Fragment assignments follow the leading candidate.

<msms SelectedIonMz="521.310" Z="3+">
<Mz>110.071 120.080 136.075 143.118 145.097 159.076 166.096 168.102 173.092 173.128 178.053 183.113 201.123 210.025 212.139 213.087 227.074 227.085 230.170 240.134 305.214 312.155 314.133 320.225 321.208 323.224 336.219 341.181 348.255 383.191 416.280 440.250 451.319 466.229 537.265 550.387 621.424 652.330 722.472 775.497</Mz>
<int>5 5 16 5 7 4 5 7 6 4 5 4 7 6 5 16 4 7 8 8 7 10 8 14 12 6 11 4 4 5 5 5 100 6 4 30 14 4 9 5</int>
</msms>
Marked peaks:
451.319  y1 +K(tmtpro)
550.387  y2 +V
621.424  y3 +A
722.472  y4 +T
775.497  y5-H2O
240.134  b3-H2O
440.250  b5-H2O
652.330  b7-H2O
145.097  int. AT-CO
159.076  int. GT
173.092  int. AT
173.128  int. TV-CO
183.113  int. TV-H2O
201.123  int. TV
213.087  int. PD
312.155  int. PDV
314.133  int. TPD
383.191  int. PDVA
305.214  intact tag
Candidate: VGTVTPDVATAVK(tmtpro)
Chance of being right: 90%
Share of listed intensity explained: 64% | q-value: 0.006 | Precursor neutral mass: 1560.908 Da | Order taken from the database: V1-A9

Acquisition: Protease for the digest: trypsin. MS used: Orbitrap Exploris 480. Fragment peaks have been charge-reduced to 1+ wherever their charge could be determined.